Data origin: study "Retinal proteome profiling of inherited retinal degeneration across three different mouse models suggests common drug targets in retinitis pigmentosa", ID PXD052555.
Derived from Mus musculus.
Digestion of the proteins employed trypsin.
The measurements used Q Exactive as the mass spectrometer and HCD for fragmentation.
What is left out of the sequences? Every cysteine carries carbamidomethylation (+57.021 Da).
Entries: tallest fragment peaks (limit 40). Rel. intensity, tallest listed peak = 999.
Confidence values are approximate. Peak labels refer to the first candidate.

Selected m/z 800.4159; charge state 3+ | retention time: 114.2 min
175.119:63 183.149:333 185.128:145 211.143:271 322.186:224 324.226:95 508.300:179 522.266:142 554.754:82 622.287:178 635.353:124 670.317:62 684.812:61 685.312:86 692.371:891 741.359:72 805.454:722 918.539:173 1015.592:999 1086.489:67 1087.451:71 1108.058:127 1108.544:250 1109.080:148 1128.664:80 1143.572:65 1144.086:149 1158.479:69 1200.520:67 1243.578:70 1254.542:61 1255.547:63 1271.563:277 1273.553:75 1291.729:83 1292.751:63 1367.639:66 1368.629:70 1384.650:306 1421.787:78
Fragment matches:
1015.592 y9
692.371 y6
805.454 y7
183.149 internal LP-CO
1384.650 b12
1271.563 b11
211.143 internal LP
322.186 y2
508.300 y9^2
918.539 y8
185.128 b2
522.266 y4
1108.058 y19^2
635.353 y5
324.226 internal LPI
1291.729 y11
554.754 b10^2
741.359 b13^2
1143.572 y20^2
1255.547 b11-NH3 M+1
175.119 y1
1254.542 b11-NH3
Candidate: IANDNSLNHEYLPILGLAEFR 0.99
Modified residues: none
Molecular formula: C108H167N29O33
Calculated monoisotopic mass: 2398.2281 Da
Mass error: -0.9 ppm
Share of listed intensity explained: 76%
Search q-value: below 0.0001
Protein's organism: Mus musculus
Measured neutral mass: 2398.226 Da